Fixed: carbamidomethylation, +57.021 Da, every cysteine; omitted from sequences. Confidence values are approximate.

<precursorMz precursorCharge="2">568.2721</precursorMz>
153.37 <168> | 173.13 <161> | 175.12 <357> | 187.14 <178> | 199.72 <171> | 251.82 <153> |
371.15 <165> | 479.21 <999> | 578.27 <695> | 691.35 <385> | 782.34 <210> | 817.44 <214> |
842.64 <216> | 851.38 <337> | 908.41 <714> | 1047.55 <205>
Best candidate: AGVGCLVGSCR
Chance of being right: 99%
Molecular formula: C44H78N16O15S2
Calculated mass: 1134.5274 Da
Precursor mass error: +2.0 ppm
Share of listed intensity explained: 65%
Bond coverage: 6 of 10
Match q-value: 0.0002
Measured neutral mass: 1134.530 Da
What each peak is: y1 (175.12), y4 (479.21), y5 (578.27), y6 (691.35), y7 (851.38), y8 (908.41)

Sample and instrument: Derived from Nicotiana benthamiana. Sample conditions: material: leaf; treatment: biotin labelling; extract: streptavidin enrichment of biotinylated proteins. Proteolytic enzyme: trypsin. Note that the data were acquired on Q Exactive with HCD fragmentation.